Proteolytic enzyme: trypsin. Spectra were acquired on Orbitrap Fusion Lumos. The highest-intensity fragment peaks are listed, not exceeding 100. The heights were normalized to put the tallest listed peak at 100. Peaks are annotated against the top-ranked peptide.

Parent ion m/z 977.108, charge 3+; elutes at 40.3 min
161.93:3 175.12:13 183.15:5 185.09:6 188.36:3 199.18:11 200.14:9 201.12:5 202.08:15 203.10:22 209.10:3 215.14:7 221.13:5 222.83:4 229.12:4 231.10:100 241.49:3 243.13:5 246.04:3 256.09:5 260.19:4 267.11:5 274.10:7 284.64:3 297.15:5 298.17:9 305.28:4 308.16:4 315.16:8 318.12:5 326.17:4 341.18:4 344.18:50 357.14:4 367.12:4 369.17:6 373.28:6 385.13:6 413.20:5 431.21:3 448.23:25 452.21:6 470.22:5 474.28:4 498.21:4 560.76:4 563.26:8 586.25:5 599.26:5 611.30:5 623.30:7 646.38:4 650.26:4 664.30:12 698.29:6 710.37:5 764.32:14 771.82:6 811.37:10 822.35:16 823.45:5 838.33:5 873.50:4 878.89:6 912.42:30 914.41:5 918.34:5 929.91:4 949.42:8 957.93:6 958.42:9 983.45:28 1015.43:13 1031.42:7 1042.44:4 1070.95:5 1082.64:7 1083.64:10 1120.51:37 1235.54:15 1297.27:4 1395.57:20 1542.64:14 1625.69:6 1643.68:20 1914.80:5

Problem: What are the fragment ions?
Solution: y1+ +R (175.12), y3+ +LC(+57.02) (448.23), y4+ +D (563.26), y5+ +T (664.30), y6+ +F (811.37), y7+ +T (912.42), y8+ +A (983.45), y9+ +H (1120.51), y9++ (560.76), y10+ +D (1235.54), y11+ +C(+57.02) (1395.57), y11++ (698.29), y12+ +F (1542.64), y12++ (771.82), y13+ +T (1643.68), y13++ (822.35), y14++ +I (878.89), y17++ +DGT (1015.43), b2+ +TE (231.10), b3+ +L (344.18), y2-NH3+ (318.12), y16-NH3++ (949.42), y18-H2O++ (1070.95), b3-H2O+ (326.17), a2+ (203.10), internal IS (201.12), internal SN (202.08), internal HA (209.10), internal TI (215.14), internal DL (229.12), internal EL (243.13), internal DGT-H2O (256.09), internal DGT (274.10), internal ISN-H2O (297.15), internal ISN (315.16)

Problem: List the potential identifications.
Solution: TELISNLEDGTITFC(+57.02)DHATFTDLC(+57.02)R
Certainty: 0.99
Other candidates: none

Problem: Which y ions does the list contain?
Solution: y1, y3, y4, y5, y6, y7, y8, y9, y10, y11, y12, y13, y14 and y17.

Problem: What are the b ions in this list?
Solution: b2 and b3.

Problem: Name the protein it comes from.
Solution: Threonine--tRNA ligase (thrS, A5FP01), residues 156 to 180.

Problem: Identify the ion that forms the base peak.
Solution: The signal at m/z 231.10 is annotated b2+: the first 2 residues (TE), charge 1+.